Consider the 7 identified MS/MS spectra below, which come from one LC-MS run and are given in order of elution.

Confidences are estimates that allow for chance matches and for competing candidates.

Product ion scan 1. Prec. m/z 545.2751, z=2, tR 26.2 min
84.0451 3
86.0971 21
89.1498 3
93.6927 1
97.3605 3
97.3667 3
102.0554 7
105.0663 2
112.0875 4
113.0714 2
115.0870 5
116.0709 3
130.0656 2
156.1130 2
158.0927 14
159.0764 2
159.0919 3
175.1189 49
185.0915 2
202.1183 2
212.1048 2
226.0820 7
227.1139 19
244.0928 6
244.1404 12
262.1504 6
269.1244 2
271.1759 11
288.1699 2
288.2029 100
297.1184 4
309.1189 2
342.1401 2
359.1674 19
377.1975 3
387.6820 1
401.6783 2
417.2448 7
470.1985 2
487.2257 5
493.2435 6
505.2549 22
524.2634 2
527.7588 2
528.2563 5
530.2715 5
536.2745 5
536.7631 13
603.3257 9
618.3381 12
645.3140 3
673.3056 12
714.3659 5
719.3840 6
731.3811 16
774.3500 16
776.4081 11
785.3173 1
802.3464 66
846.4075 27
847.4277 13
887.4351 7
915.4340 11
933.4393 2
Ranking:
#1 SRDQWEIR - firm
Fragment assignments:
84.0451 3 immonium E-H2O
86.0971 21 immonium L/I
89.1498 3 ?
93.6927 1 ?
97.3605 3 ?
97.3667 3 ?
102.0554 7 immonium E
105.0663 2 ?
112.0875 4 immonium R-NH3
113.0714 2 ?
115.0870 5 ?
116.0709 3 ?
130.0656 2 ?
156.1130 2 ?
158.0927 14 y(1)-NH3+
159.0764 2 ?
159.0919 3 immonium W
175.1189 49 y(1)+
185.0915 2 ?
202.1183 2 ?
212.1048 2 ?
226.0820 7 ?
227.1139 19 b(2)-NH3+
244.0928 6 int(DQ)
244.1404 12 b(2)+
262.1504 6 ?
269.1244 2 ?
271.1759 11 y(2)-NH3+
288.1699 2 ?
288.2029 100 y(2)+
297.1184 4 ?
309.1189 2 ?
342.1401 2 b(3)-NH3+
359.1674 19 b(3)+
377.1975 3 ?
387.6820 1 ?
401.6783 2 b(6)++
417.2448 7 y(3)+
470.1985 2 b(4)-NH3+
487.2257 5 b(4)+
493.2435 6 y(7)-NH3++
505.2549 22 ?
524.2634 2 ?
527.7588 2 ?
528.2563 5 ?
530.2715 5 ?
536.2745 5 parent-H2O++
536.7631 13 parent-NH3++
603.3257 9 y(4)+
618.3381 12 ?
645.3140 3 a(5)+
673.3056 12 b(5)+
714.3659 5 ?
719.3840 6 ?
731.3811 16 y(5)+
774.3500 16 a(6)+
776.4081 11 ?
785.3173 1 b(6)-NH3+
802.3464 66 b(6)+
846.4075 27 y(6)+
847.4277 13 ?
887.4351 7 a(7)+
915.4340 11 b(7)+
933.4393 2 ?

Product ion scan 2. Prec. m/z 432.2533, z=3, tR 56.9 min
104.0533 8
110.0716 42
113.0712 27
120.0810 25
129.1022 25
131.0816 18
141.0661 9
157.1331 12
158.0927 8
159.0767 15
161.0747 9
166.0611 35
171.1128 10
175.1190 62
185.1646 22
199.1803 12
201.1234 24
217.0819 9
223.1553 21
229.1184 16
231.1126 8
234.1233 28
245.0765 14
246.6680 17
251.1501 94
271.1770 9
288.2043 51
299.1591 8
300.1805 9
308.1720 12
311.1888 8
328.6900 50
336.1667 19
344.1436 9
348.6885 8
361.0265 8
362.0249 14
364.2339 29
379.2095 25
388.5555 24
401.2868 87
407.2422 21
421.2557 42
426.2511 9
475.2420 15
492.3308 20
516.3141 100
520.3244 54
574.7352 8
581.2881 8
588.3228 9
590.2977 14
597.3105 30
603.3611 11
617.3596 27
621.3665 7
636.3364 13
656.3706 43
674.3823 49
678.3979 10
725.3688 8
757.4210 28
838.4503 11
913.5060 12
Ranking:
#1 IHLGVTGTDLIR - firm
Fragment assignments:
104.0533 8 ?
110.0716 42 immonium H
113.0712 27 ?
120.0810 25 ?
129.1022 25 ?
131.0816 18 int(TG-CO)
141.0661 9 int(TG-H2O)
157.1331 12 ?
158.0927 8 y(1)-NH3+
159.0767 15 int(TG)
161.0747 9 ?
166.0611 35 ?
171.1128 10 int(LG)
175.1190 62 y(1)+
185.1646 22 ?
199.1803 12 ?
201.1234 24 int(VT)
217.0819 9 int(TD)
223.1553 21 a(2)+
229.1184 16 int(DL)
231.1126 8 ?
234.1233 28 ?
245.0765 14 ?
246.6680 17 ?
251.1501 94 b(2)+
271.1770 9 y(2)-NH3+
288.2043 51 y(2)+
299.1591 8 ?
300.1805 9 y(5)-H2O++
308.1720 12 int(HLG)
311.1888 8 b(6)++
328.6900 50 y(6)-H2O++
336.1667 19 ?
344.1436 9 ?
348.6885 8 ?
361.0265 8 ?
362.0249 14 ?
364.2339 29 b(3)+
379.2095 25 y(7)-H2O++
388.5555 24 ?
401.2868 87 y(3)+
407.2422 21 int(HLGV)
421.2557 42 b(4)+
426.2511 9 parent-H2O+++
475.2420 15 ?
492.3308 20 a(5)+
516.3141 100 y(4)+
520.3244 54 b(5)+
574.7352 8 ?
581.2881 8 ?
588.3228 9 ?
590.2977 14 ?
597.3105 30 ?
603.3611 11 b(6)-H2O+
617.3596 27 y(5)+
621.3665 7 b(6)+
636.3364 13 ?
656.3706 43 y(6)-H2O+
674.3823 49 y(6)+
678.3979 10 b(7)+
725.3688 8 ?
757.4210 28 y(7)-H2O+
838.4503 11 ?
913.5060 12 y(9)-H2O+

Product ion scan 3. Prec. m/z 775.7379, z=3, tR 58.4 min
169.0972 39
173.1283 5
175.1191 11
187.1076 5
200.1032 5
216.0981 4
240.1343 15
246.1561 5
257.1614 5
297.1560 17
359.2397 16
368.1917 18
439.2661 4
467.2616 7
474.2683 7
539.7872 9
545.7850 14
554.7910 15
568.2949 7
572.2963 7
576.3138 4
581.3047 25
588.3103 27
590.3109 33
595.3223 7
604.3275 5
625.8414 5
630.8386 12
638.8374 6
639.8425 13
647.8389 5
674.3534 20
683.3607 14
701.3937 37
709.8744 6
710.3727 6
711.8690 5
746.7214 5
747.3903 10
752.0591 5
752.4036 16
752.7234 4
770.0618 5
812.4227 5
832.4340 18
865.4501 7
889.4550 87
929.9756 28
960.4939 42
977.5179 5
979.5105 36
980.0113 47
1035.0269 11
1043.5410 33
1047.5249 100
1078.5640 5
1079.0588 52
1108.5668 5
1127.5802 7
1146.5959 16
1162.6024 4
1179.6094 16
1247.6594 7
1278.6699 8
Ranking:
#1 APAQVERPGATTVSAGMLNDIAR - firm
Fragment assignments:
169.0972 39 b(2)+
173.1283 5 ?
175.1191 11 y(1)+
187.1076 5 int(VS)
200.1032 5 int(AQ)
216.0981 4 int(SAG)
240.1343 15 b(3)+
246.1561 5 y(2)+
257.1614 5 ?
297.1560 17 int(PAQ)
359.2397 16 y(3)+
368.1917 18 b(4)+
439.2661 4 a(5)+
467.2616 7 b(5)+
474.2683 7 y(4)+
539.7872 9 b(11)++
545.7850 14 ?
554.7910 15 ?
568.2949 7 ?
572.2963 7 ?
576.3138 4 ?
581.3047 25 b(12)-H2O++
588.3103 27 y(5)+
590.3109 33 b(12)++
595.3223 7 ?
604.3275 5 ?
625.8414 5 ?
630.8386 12 b(13)-H2O++
638.8374 6 ?
639.8425 13 b(13)++
647.8389 5 ?
674.3534 20 b(14)-H2O++
683.3607 14 b(14)++
701.3937 37 y(6)+
709.8744 6 b(15)-H2O++
710.3727 6 y(14)++
711.8690 5 ?
746.7214 5 ?
747.3903 10 b(16)++
752.0591 5 y(22)+++
752.4036 16 b(7)+
752.7234 4 ?
770.0618 5 parent-NH3+++
812.4227 5 ?
832.4340 18 y(7)+
865.4501 7 y(17)++
889.4550 87 y(8)+
929.9756 28 y(18)++
960.4939 42 y(9)+
977.5179 5 b(10)+
979.5105 36 y(19)++
980.0113 47 y(19)++ isotope
1035.0269 11 y(20)-NH3++
1043.5410 33 y(20)++
1047.5249 100 y(10)+
1078.5640 5 b(11)+
1079.0588 52 y(21)++
1108.5668 5 ?
1127.5802 7 y(22)++
1146.5959 16 y(11)+
1162.6024 4 ?
1179.6094 16 b(12)+
1247.6594 7 ?
1278.6699 8 b(13)+

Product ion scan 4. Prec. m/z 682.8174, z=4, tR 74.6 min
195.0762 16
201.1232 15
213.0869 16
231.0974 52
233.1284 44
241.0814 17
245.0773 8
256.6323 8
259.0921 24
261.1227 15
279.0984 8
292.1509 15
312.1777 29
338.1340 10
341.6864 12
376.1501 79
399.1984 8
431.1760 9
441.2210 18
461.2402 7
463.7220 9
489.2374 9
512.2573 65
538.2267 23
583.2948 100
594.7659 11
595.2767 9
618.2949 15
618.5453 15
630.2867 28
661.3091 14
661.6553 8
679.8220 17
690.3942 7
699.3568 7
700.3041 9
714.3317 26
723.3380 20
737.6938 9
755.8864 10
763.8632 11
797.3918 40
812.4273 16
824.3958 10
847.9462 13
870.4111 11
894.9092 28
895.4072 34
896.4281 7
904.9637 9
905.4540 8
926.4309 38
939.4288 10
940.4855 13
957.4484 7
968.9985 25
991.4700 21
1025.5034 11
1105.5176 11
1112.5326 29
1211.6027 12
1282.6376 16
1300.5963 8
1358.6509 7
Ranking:
#1 EEPYDLGDGYGHLAVSVEDVAAEHR - firm
Fragment assignments:
195.0762 16 ?
201.1232 15 ?
213.0869 16 ?
231.0974 52 a(2)+
233.1284 44 int(PY-CO)
241.0814 17 b(2)-H2O+
245.0773 8 int(ED)
256.6323 8 y(4)++
259.0921 24 b(2)+
261.1227 15 int(PY)
279.0984 8 int(YD)
292.1509 15 y(5)++
312.1777 29 y(2)+
338.1340 10 b(3)-H2O+
341.6864 12 y(6)++
376.1501 79 int(PYD)
399.1984 8 y(7)++
431.1760 9 int(SVED)
441.2210 18 y(3)+
461.2402 7 ?
463.7220 9 y(8)++
489.2374 9 int(PYDL)
512.2573 65 y(4)+
538.2267 23 ?
583.2948 100 y(5)+
594.7659 11 ?
595.2767 9 ?
618.2949 15 y(23)++++
618.5453 15 y(23)++++ isotope
630.2867 28 ?
661.3091 14 ?
661.6553 8 ?
679.8220 17 ?
690.3942 7 ?
699.3568 7 ?
700.3041 9 ?
714.3317 26 ?
723.3380 20 ?
737.6938 9 ?
755.8864 10 ?
763.8632 11 ?
797.3918 40 y(7)+
812.4273 16 ?
824.3958 10 ?
847.9462 13 ?
870.4111 11 ?
894.9092 28 ?
895.4072 34 ?
896.4281 7 ?
904.9637 9 ?
905.4540 8 y(17)++
926.4309 38 y(8)+
939.4288 10 ?
940.4855 13 ?
957.4484 7 ?
968.9985 25 ?
991.4700 21 y(19)++
1025.5034 11 y(9)+
1105.5176 11 y(21)++
1112.5326 29 y(10)+
1211.6027 12 y(11)+
1282.6376 16 y(12)+
1300.5963 8 ?
1358.6509 7 ?

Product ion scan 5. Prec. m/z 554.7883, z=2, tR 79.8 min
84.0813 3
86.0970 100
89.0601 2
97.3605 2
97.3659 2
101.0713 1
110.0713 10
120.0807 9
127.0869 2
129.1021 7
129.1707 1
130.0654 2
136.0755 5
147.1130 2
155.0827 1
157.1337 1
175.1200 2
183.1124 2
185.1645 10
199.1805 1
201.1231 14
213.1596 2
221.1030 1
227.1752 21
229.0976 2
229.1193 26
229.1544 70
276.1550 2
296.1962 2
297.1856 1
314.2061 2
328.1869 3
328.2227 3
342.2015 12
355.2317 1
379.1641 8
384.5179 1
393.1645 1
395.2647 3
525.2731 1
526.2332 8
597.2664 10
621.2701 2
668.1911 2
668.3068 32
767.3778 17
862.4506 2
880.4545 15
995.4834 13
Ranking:
#1 IDLVAAFCEK - good
Fragment assignments:
84.0813 3 immonium K-NH3
86.0970 100 immonium L/I
89.0601 2 ?
97.3605 2 ?
97.3659 2 ?
101.0713 1 ?
110.0713 10 ?
120.0807 9 immonium F
127.0869 2 ?
129.1021 7 y(1)-H2O+
129.1707 1 ?
130.0654 2 ?
136.0755 5 ?
147.1130 2 y(1)+
155.0827 1 ?
157.1337 1 ?
175.1200 2 ?
183.1124 2 ?
185.1645 10 int(LV-CO)
199.1805 1 ?
201.1231 14 a(2)+
213.1596 2 int(LV)
221.1030 1 ?
227.1752 21 ?
229.0976 2 ?
229.1193 26 b(2)+
229.1544 70 ?
276.1550 2 y(2)+
296.1962 2 ?
297.1856 1 ?
314.2061 2 a(3)+
328.1869 3 int(DLV)
328.2227 3 ?
342.2015 12 b(3)+
355.2317 1 int(LVAA)
379.1641 8 y(3)+
384.5179 1 ?
393.1645 1 ?
395.2647 3 ?
525.2731 1 ?
526.2332 8 y(4)+
597.2664 10 y(5)+
621.2701 2 ?
668.1911 2 ?
668.3068 32 y(6)+
767.3778 17 y(7)+
862.4506 2 y(8)-H2O+
880.4545 15 y(8)+
995.4834 13 y(9)+

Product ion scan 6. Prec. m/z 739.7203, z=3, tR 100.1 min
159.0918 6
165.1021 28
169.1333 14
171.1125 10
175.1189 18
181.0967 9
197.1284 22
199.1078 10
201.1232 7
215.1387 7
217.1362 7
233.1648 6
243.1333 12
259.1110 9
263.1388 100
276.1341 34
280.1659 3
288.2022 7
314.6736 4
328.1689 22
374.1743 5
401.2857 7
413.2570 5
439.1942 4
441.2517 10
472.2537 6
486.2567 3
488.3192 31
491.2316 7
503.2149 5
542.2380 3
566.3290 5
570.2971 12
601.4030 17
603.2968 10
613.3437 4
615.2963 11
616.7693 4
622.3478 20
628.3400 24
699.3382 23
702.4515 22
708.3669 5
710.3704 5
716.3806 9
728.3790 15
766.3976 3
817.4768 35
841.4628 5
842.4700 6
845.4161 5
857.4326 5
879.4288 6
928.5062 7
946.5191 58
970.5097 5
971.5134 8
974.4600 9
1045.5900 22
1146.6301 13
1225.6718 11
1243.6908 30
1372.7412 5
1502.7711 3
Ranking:
#1 FQPVMIEEPTVEDTISILR - firm
Fragment assignments:
159.0918 6 ?
165.1021 28 ?
169.1333 14 int(PV-CO)
171.1125 10 int(PT-CO)
175.1189 18 y(1)+
181.0967 9 int(PT-H2O)
197.1284 22 int(PV)
199.1078 10 int(PT)
201.1232 7 int(TV)
215.1387 7 int(TI)
217.1362 7 ?
233.1648 6 ?
243.1333 12 int(IE)
259.1110 9 b(2)-NH3+
263.1388 100 ?
276.1341 34 b(2)+
280.1659 3 ?
288.2022 7 y(2)+
314.6736 4 ?
328.1689 22 int(PVM)
374.1743 5 int(MIE)
401.2857 7 y(3)+
413.2570 5 ?
439.1942 4 ?
441.2517 10 int(PVMI)
472.2537 6 b(4)+
486.2567 3 ?
488.3192 31 y(4)+
491.2316 7 ?
503.2149 5 int(MIEE)
542.2380 3 ?
566.3290 5 ?
570.2971 12 int(PVMIE)
601.4030 17 y(5)+
603.2968 10 b(5)+
613.3437 4 y(11)-H2O++
615.2963 11 ?
616.7693 4 ?
622.3478 20 y(11)++
628.3400 24 ?
699.3382 23 int(PVMIEE)
702.4515 22 y(6)+
708.3669 5 ?
710.3704 5 ?
716.3806 9 b(6)+
728.3790 15 ?
766.3976 3 ?
817.4768 35 y(7)+
841.4628 5 ?
842.4700 6 ?
845.4161 5 b(7)+
857.4326 5 ?
879.4288 6 ?
928.5062 7 y(8)-H2O+
946.5191 58 y(8)+
970.5097 5 ?
971.5134 8 y(17)++
974.4600 9 b(8)+
1045.5900 22 y(9)+
1146.6301 13 y(10)+
1225.6718 11 y(11)-H2O+
1243.6908 30 y(11)+
1372.7412 5 y(12)+
1502.7711 3 ?

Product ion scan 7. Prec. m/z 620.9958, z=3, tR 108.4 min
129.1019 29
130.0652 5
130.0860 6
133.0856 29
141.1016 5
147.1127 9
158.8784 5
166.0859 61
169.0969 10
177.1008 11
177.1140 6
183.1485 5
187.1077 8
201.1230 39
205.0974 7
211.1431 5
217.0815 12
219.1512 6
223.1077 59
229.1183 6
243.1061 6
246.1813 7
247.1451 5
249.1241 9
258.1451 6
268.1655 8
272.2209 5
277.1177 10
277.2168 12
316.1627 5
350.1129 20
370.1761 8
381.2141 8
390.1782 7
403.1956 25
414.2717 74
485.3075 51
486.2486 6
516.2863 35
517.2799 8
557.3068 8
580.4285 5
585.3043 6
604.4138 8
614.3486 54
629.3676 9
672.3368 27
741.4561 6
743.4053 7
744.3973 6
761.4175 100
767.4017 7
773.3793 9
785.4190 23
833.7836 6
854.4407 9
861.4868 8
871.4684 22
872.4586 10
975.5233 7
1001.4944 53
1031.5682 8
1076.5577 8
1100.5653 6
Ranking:
#1 DLKEWLTDVFEAPAVK - firm
Fragment assignments:
129.1019 29 y(1)-H2O+
130.0652 5 ?
130.0860 6 y(1)-NH3+
133.0856 29 ?
141.1016 5 int(AP-CO)
147.1127 9 y(1)+
158.8784 5 ?
166.0859 61 ?
169.0969 10 int(AP)
177.1008 11 ?
177.1140 6 ?
183.1485 5 ?
187.1077 8 ?
201.1230 39 a(2)+
205.0974 7 ?
211.1431 5 ?
217.0815 12 int(TD)
219.1512 6 int(VF-CO)
223.1077 59 ?
229.1183 6 b(2)+
243.1061 6 ?
246.1813 7 y(2)+
247.1451 5 int(VF)
249.1241 9 int(FE-CO)
258.1451 6 int(KE)
268.1655 8 int(PAV)
272.2209 5 ?
277.1177 10 int(FE)
277.2168 12 ?
316.1627 5 ?
350.1129 20 ?
370.1761 8 ?
381.2141 8 y(7)++
390.1782 7 ?
403.1956 25 ?
414.2717 74 y(4)+
485.3075 51 y(5)+
486.2486 6 b(4)+
516.2863 35 ?
517.2799 8 ?
557.3068 8 int(LKEW)
580.4285 5 ?
585.3043 6 ?
604.4138 8 ?
614.3486 54 y(6)+
629.3676 9 ?
672.3368 27 b(5)+
741.4561 6 ?
743.4053 7 y(7)-H2O+
744.3973 6 y(7)-NH3+
761.4175 100 y(7)+
767.4017 7 b(6)-H2O+
773.3793 9 ?
785.4190 23 b(6)+
833.7836 6 ?
854.4407 9 ?
861.4868 8 ?
871.4684 22 ?
872.4586 10 ?
975.5233 7 y(9)+
1001.4944 53 b(8)+
1031.5682 8 ?
1076.5577 8 y(10)+
1100.5653 6 b(9)+

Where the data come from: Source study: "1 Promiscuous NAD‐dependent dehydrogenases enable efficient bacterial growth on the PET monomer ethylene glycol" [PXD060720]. The sample was obtained from Paracoccus denitrificans SD1. Experimental condition: material: cells. Digested with trypsin. Spectra were recorded on Orbitrap Exploris 480 using HCD fragmentation.